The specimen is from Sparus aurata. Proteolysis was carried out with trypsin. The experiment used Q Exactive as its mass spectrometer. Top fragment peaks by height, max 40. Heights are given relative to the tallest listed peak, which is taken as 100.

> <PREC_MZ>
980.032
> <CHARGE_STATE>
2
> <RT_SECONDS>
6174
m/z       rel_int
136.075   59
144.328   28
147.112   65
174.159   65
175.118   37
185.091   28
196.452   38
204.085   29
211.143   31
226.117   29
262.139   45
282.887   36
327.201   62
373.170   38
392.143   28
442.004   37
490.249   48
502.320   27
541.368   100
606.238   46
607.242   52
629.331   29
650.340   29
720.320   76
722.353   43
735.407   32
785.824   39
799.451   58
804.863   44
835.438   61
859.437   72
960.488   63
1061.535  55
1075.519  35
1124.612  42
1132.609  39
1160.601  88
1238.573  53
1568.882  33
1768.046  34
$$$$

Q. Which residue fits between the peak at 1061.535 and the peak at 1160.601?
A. gap=99.066; residue=valine (V); residue mass=99.068

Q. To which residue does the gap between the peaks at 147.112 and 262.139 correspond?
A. With a residue mass of 115.027, aspartate (D) matches the gap of 115.027.

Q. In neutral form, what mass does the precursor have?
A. 1958.049 Da, which is the difference m/z − 1.00728 multiplied by 2.

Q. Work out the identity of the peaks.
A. [(147.112, "y1+"), (262.139, "y2+"), (490.249, "y4+"), (799.451, "y7+"), (1124.612, "y10+"), (722.353, "b6+"), (835.438, "b7+"), (1061.535, "b9+"), (1160.601, "b10+"), (629.331, "b11++"), (735.407, "b13++"), (1568.882, "b14+"), (373.170, "y3-H2O+"), (1132.609, "a10+")]

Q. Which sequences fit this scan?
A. GHRIEEIPEVPLVVEDK
Certainty: 99%
Alternative assignments: none

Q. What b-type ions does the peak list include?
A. b6, b7, b9, b10, b11, b13 and b14.